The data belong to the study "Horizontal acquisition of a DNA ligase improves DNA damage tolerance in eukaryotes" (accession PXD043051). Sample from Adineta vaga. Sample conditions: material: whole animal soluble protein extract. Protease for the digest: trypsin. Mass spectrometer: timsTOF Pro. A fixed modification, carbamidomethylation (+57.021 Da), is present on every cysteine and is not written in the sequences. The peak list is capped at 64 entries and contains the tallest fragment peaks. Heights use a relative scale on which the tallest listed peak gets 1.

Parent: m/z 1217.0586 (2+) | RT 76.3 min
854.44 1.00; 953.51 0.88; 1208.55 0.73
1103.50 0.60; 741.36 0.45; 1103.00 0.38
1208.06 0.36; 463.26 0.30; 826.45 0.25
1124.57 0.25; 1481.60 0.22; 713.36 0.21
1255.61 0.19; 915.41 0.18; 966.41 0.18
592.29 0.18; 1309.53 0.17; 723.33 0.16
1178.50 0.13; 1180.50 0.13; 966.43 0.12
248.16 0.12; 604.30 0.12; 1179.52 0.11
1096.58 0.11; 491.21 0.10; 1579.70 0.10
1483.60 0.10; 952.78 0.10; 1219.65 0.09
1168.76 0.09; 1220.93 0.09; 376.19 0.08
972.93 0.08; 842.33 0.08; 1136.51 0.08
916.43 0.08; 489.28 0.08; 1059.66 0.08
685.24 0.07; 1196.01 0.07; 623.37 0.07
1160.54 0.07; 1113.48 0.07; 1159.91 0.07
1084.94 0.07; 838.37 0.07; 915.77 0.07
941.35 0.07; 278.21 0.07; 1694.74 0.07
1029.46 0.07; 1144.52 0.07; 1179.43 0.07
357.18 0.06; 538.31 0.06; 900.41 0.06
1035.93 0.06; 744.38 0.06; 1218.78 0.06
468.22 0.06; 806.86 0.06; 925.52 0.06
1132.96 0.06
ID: LDFIDHIVGNMPDNEMENTTK
Confidence: 99%
Modified residues: none; Formula: C103H161N27O37S2; Theoretical neutral mass: 2432.0988 Da; Mass error: +1.6 ppm; Bond coverage: 14 of 20
Peak labels:
ion	m/z
y2	248.16
b3	376.19
y4	463.26
b4	489.28
DFID internal	491.21
y5	592.29
b5	604.30
a6	713.36
y6	723.33
b6	741.36
a7	826.45
y15-NH3 2+	838.37
b7	854.44
y16 2+	915.41
a8	925.52
b8	953.51
y8	966.41
y17 2+	972.93
y18 2+	1029.46
a10	1096.58
y19 2+	1103.00
y19 2+ 13C	1103.50
b10	1124.57
y10	1178.50
p-H2O 2+	1208.06
p-NH3 2+	1208.55
b11	1255.61
y11	1309.53
y14	1579.70